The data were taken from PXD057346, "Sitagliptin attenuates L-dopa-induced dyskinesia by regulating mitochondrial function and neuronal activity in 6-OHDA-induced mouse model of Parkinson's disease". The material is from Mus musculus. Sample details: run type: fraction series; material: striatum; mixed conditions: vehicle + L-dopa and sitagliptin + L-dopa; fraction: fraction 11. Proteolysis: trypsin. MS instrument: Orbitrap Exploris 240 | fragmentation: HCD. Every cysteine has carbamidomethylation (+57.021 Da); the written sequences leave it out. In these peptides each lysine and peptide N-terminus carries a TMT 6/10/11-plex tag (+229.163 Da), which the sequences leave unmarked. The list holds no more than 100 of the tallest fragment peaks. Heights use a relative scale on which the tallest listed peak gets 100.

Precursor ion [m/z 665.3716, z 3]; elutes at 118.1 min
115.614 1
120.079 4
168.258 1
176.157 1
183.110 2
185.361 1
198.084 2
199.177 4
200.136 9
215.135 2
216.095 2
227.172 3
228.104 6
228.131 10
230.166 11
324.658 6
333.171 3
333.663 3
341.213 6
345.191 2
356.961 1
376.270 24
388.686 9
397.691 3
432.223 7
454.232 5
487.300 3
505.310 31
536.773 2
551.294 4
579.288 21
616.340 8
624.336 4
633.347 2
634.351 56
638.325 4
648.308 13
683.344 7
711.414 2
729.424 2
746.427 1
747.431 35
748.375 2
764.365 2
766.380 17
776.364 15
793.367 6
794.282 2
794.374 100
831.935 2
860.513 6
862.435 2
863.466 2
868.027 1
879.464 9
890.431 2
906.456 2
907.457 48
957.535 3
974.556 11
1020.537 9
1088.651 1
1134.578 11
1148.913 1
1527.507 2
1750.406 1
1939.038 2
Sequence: DSFSQLINLLEEK [99%]
PTMs: only the fixed ones
Calculated mass: 1993.1138 Da
Mass error: -10.4 ppm
Explained intensity: 84%
Taxon: Mus musculus
Neutral mass: 1993.093 Da
Order not shown by the fragments: S4-Q5
Peak identities: [(120.079, "imm F"), (198.084, "int. SQ-H2O"), (199.177, "int. LI-CO"), (200.136, "int. IN-CO"), (216.095, "int. SQ"), (227.172, "int. LI"), (228.131, "int. IN"), (230.166, "tag ion"), (341.213, "int. LIN"), (345.191, "b1"), (376.270, "y1"), (432.223, "b2"), (487.300, "y2-H2O"), (505.310, "y2"), (551.294, "a3"), (579.288, "b3"), (616.340, "y3-H2O"), (634.351, "y3"), (648.308, "b4-H2O"), (729.424, "y4-H2O"), (747.431, "y4"), (766.380, "a5"), (776.364, "b5-H2O"), (794.374, "b5"), (860.513, "y5"), (879.464, "a6"), (890.431, "b6-NH3"), (907.457, "b6"), (957.535, "y6-NH3"), (974.556, "y6"), (1020.537, "b7"), (1134.578, "b8")]